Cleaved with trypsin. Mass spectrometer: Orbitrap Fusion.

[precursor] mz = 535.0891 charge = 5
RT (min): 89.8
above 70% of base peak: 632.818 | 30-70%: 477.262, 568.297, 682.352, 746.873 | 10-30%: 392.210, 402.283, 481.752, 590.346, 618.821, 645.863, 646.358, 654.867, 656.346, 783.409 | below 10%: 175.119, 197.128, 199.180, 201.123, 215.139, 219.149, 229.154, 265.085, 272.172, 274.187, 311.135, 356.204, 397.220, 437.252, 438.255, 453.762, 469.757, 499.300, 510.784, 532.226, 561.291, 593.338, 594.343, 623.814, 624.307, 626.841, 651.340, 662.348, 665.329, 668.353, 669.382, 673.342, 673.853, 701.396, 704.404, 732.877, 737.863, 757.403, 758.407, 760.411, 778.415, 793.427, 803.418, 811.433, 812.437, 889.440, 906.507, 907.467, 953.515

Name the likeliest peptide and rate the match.
VERGTLHLNDEVEIIGIHEDVRK
Chance of being right: 0.99
Not ruled out: none close

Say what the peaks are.
632.818  b11++
746.873  b13++
477.262  y8++
568.297  b10++
682.352  b12++
654.867  y11++
590.346  y10++
646.358  y5
402.283  y3
392.210  y6++
645.863  y11-H2O++
783.409  y6
793.427  b7
510.784  b9++
803.418  b14++
953.515  y8
397.220  b7++
760.411  y13-NH3++
499.300  y4-H2O
624.307  b11-NH3++
453.762  b8++
215.139  TL internal
906.507  b8
704.404  y12++
673.342  b12-H2O++
197.128  TL-H2O internal
356.204  y9+++
737.863  b13-H2O++
623.814  b11-H2O++
201.123  a2

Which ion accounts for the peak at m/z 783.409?
The peak at m/z 783.409 is assigned to y6, which represents the last 6 residues (HEDVRK), charge 1+.